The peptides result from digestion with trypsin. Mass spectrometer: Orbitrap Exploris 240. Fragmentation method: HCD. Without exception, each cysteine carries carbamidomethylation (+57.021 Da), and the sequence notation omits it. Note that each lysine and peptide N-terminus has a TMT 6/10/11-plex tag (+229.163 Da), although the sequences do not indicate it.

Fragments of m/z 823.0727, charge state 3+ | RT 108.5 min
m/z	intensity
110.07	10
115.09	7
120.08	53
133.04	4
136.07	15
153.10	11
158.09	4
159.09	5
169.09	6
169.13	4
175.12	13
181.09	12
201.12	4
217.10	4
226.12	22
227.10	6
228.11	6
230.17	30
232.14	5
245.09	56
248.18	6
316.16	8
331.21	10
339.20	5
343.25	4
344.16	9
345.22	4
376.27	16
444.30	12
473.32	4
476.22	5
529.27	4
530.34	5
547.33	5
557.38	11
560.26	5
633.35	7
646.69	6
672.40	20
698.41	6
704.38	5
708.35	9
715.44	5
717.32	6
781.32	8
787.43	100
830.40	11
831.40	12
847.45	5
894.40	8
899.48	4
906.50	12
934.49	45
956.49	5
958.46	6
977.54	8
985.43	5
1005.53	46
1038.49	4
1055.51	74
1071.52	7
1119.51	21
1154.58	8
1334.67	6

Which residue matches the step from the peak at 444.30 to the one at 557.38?
The gap equals 113.08 and corresponds to leucine or isoleucine (L/I), which has a residue mass of 113.08.

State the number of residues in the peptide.
The peptide has 19 residues.

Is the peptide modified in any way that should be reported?
Yes. Modification list: oxidation on M9 and oxidation on M16.

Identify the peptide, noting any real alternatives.
TLLDDFAPM(+15.99)VPQLCEM(+15.99)LGR, probability 90%

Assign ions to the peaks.
| m/z | ion |
|---|---|
| 175.12 | y1 |
| 232.14 | y2 |
| 345.22 | y3 |
| 781.32 | y6 |
| 894.40 | y7 |
| 1119.51 | y9 |
| 560.26 | y9++ |
| 331.21 | b1 |
| 444.30 | b2 |
| 557.38 | b3 |
| 672.40 | b4 |
| 787.43 | b5 |
| 934.49 | b6 |
| 1005.53 | b7 |
| 158.09 | y1-NH3 |
| 717.32 | y6-CH4SO |
| 830.40 | y7-CH4SO |
| 958.46 | y8-CH4SO |
| 1055.51 | y9-CH4SO |
| 1154.58 | y10-CH4SO |
| 906.50 | a6 |
| 977.54 | a7 |
| 169.09 | AP internal |
| 217.10 | PM(+15.99)-CO internal |
| 226.12 | PQ internal |
| 245.09 | PM(+15.99) internal |
| 316.16 | FAP internal |
| 339.20 | PQL internal |
| 344.16 | PM(+15.99)V internal |
| 120.08 | imm F |
| 133.04 | imm C(cam) |
| 230.17 | cleaved tag |

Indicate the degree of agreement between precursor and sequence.
Compared with the calculated m/z (823.0793), the error amounts to -8.0 ppm.